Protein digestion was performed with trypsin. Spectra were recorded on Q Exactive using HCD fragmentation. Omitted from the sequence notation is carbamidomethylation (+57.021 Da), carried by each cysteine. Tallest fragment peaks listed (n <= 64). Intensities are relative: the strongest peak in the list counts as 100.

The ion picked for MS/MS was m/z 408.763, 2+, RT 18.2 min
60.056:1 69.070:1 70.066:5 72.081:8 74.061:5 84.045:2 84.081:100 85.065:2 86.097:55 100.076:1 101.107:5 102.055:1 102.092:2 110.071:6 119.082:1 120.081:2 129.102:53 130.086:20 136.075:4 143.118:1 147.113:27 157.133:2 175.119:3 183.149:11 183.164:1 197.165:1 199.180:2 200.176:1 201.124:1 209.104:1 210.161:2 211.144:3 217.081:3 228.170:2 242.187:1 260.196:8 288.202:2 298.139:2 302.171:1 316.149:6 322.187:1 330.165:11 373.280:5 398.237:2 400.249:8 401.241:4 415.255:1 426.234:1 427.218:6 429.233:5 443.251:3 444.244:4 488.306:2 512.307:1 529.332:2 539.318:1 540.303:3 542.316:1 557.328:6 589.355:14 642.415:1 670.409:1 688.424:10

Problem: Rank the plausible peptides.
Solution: KVTDLLK
Confidence: 99%
Other contenders: n/a

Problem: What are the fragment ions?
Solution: 84.081 is immonium K-NH3; 86.097 is immonium L/I; 129.102 is y1-H2O; 147.113 is y1; 130.086 is y1-NH3; 589.355 is y5; 330.165 is internal-TDL; 688.424 is y6; 400.249 is parent-NH3²⁺; 72.081 is immonium V; 260.196 is y2; 427.218 is b4-NH3; 316.149 is internal-VTD; 557.328 is b5; 101.107 is a1; 74.061 is immonium T; 429.233 is internal-VTDL; 373.280 is y3; 444.244 is b4; 540.303 is b5-NH3; 443.251 is internal-TDLL; 211.144 is b2-NH3; 217.081 is internal-TD; 529.332 is a5; 298.139 is internal-VTD-H2O; 228.170 is b2; 488.306 is y4; 210.161 is b2-H2O; 201.124 is internal-VT; 200.176 is a2; 426.234 is b4-H2O; 642.415 is a6; 242.187 is y2-H2O; 539.318 is b5-H2O; 670.409 is b6

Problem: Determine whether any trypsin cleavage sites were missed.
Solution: 1, after K1.

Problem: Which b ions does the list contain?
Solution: b2, b4, b5 and b6.

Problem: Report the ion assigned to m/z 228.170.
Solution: Ion b2 is the peak at m/z 228.170: the first 2 residues (KV), charge 1+.

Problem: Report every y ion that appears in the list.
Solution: y1, y2, y3, y4, y5 and y6.